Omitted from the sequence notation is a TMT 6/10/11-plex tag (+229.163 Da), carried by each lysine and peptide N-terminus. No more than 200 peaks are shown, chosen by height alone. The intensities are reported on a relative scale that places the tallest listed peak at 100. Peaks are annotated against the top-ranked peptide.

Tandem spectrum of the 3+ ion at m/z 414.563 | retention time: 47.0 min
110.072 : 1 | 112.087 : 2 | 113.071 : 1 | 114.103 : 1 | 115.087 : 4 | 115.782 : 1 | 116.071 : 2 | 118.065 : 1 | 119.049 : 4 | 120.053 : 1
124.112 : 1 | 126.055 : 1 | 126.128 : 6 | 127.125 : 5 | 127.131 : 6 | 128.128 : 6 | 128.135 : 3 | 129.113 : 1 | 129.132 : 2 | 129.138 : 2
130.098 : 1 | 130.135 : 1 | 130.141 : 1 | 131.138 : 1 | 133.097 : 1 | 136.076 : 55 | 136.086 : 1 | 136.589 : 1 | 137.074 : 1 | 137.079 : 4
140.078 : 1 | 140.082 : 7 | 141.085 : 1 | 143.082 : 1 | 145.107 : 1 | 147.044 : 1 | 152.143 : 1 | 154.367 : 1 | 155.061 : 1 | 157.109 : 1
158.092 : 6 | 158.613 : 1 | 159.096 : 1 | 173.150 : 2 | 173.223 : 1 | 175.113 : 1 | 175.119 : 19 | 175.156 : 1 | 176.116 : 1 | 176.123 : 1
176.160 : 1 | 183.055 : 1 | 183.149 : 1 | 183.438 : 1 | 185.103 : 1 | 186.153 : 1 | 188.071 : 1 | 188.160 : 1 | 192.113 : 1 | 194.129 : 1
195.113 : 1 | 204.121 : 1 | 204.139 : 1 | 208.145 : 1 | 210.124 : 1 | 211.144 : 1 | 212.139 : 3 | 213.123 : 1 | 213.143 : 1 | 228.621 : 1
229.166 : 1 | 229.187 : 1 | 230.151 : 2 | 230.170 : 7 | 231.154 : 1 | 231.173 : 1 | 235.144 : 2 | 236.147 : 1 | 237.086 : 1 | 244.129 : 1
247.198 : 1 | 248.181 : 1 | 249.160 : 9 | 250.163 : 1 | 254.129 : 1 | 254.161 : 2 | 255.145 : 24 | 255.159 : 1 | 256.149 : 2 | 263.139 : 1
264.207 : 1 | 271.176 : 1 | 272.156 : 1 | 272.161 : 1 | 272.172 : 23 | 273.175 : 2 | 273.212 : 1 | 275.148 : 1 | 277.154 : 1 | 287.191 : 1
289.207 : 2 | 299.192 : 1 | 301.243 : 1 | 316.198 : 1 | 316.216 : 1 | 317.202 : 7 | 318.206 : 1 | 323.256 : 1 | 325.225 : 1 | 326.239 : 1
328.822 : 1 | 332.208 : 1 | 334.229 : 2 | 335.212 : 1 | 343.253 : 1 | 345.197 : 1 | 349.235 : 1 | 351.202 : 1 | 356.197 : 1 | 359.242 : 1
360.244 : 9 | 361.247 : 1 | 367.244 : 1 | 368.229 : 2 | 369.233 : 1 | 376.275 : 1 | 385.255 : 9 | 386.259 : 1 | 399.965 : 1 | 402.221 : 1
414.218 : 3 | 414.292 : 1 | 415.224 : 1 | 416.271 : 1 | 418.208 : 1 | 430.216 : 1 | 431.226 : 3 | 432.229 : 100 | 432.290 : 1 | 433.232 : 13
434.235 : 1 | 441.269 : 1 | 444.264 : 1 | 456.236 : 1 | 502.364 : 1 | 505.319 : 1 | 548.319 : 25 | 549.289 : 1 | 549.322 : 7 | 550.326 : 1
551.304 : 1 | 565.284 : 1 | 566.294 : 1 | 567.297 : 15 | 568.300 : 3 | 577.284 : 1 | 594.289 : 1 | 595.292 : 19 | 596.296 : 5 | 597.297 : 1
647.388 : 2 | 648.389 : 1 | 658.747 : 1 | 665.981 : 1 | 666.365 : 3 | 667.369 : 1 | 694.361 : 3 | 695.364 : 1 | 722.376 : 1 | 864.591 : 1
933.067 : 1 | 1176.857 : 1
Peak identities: 175.12: y1 +R; 272.17: y2 +P; 136.59: y2++; 385.26: y3 +L; 548.32: y4 +Y; 647.39: y5 +V; 317.20: b1 +S; 432.23: b2 +D; 595.29: b3 +Y; 694.36: b4 +V; 157.11: y1-H2O; 158.09: y1-NH3; 254.16: y2-H2O; 255.15: y2-NH3; 367.24: y3-H2O; 368.23: y3-NH3; 577.28: b3-H2O; 289.21: a1; 567.30: a3; 666.37: a4; 183.15: internal LP-CO; 211.14: internal LP; 235.14: internal YV-CO; 249.16: internal YL-CO; 263.14: internal YV; 277.15: internal YL; 112.09: immonium R-NH3; 129.11: immonium R; 136.08: immonium Y; 230.17: tag ion; 126.13: reporter; 127.13: reporter; 127.13: reporter; 128.13: reporter; 128.14: reporter; 129.13: reporter; 129.14: reporter; 130.14: reporter; 130.14: reporter; 131.14: reporter; 159.10: y1-NH3 isotope; 176.12: y1 isotope; 231.17: tag ion isotope; 236.15: internal YV-CO isotope; 250.16: internal YL-CO isotope; 256.15: y2-NH3 isotope; 273.18: y2 isotope; 318.21: b1 isotope; 369.23: y3-NH3 isotope; 386.26: y3 isotope; 433.23: b2 isotope; 434.24: b2 2nd isotope; 549.32: y4 isotope; 550.33: y4 2nd isotope; 568.30: a3 isotope; 596.30: b3 isotope; 597.30: b3 2nd isotope; 648.39: y5 isotope; 667.37: a4 isotope; 695.36: b4 isotope
Interpretation: SDYVYLPR (99%)
Theoretical neutral mass: 1240.6655 Da | Cleavages seen: 7 of 7

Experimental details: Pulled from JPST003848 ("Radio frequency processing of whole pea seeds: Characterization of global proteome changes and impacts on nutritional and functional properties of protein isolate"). Sample: Lathyrus oleraceus subsp. oleraceus. Recorded for this sample: material: seed protein isolate. The protease here was trypsin. MS2 spectra: HCD, acquired on Q Exactive.